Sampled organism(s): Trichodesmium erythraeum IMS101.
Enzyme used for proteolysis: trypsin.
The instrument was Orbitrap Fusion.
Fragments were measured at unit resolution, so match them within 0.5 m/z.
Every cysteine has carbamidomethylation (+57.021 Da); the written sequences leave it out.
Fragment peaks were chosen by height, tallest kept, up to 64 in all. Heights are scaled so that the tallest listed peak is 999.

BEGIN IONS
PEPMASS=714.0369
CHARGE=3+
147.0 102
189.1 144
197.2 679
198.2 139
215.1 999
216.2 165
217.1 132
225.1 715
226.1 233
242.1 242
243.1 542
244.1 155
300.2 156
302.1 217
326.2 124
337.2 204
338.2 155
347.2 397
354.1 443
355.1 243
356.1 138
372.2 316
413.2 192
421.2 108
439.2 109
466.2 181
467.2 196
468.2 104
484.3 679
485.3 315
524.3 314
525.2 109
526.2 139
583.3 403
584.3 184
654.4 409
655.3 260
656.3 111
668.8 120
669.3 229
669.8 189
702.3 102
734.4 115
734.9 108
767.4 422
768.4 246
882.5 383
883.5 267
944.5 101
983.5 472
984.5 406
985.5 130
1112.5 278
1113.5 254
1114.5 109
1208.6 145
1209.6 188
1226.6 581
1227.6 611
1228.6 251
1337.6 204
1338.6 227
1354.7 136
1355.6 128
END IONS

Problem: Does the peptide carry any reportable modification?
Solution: No.

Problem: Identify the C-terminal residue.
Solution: Lysine, written K.

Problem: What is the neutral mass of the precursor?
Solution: (m/z − 1.00728) × 3 = 2139.089 Da.

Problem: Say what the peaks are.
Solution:
y1: 147.0
a2: 215.1
b2-18: 225.1
y2-18: 242.1
b2: 243.1
b6^2+: 337.2
y3: 347.2
b3-18: 354.1
b3: 372.2
y4-18: 466.2
b4-18 or y4-17: 467.2
y4: 484.3
b5-18: 524.3
b5-18 M+1: 525.2
y5: 583.3
y5 M+1: 584.3
y6: 654.4
y12-18^2+: 668.8
y13^2+: 734.4
y7: 767.4
y7 M+1: 768.4
y8: 882.5
y8 M+1: 883.5
y9: 983.5
y10: 1112.5
y11-18: 1208.6
y11-17: 1209.6
y11: 1226.6
y12-17: 1337.6
y12: 1354.7

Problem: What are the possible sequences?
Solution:
#1 ELELGMLQNETDLAVHSLK - 99%